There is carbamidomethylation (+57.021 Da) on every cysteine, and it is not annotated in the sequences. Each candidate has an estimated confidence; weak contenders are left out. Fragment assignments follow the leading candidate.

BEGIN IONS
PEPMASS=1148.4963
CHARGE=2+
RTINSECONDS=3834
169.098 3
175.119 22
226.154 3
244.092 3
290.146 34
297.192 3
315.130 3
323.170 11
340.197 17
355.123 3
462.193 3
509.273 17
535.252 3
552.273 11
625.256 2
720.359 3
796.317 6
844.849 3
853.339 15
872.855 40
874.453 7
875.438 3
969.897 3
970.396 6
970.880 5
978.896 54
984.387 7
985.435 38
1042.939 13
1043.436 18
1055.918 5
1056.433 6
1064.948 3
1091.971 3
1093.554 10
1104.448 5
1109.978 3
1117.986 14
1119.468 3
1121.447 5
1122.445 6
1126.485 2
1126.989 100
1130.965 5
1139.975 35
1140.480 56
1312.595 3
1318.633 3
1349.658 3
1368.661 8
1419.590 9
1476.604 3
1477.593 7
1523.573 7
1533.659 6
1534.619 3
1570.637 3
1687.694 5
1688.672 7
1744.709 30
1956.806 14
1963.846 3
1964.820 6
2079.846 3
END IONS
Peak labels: 1140.480 is precursor-NH3^2 iso1 | 978.896 is y21^2 | 872.855 is y19^2 | 1139.975 is precursor-NH3^2 | 290.146 is y2 | 1744.709 is y19 | 175.119 is y1 | 1043.436 is y22^2 iso1 | 340.197 is b3 | 853.339 is y8 | 1956.806 is y21 | 1042.939 is y22^2 | 552.273 is b5 | 323.170 is b3-NH3 | 1419.590 is y14 | 984.387 is y9 | 970.396 is y21-NH3^2 | 1122.445 is y10 iso1 | 796.317 is y7 | 1687.694 is y18 | 1121.447 is y10 | 1476.604 is y15 | 1312.595 is b15 | 969.897 is y21-H2O^2 | 462.193 is y4 | 226.154 is int. PK | 535.252 is b5-NH3 | 625.256 is y5
Proposed sequence: [Carbamyl]-APKPDGPGGGPGGSHMGGNYGDDR
Estimated probability: 99%
Calculated mass: 2294.9723 Da
Precursor error: +2.5 ppm
Intensity explained: 59%
Observed mass: 2294.978 Da
Order not shown by the fragments: A1-P2, P4-D5, P7-G9, P11-S14, G18-N19, G21-D22

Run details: The specimen is from Homo sapiens. Sample details: strain: LoVo. Digestion: trypsin. The technique used to fragment the peptides was HCD.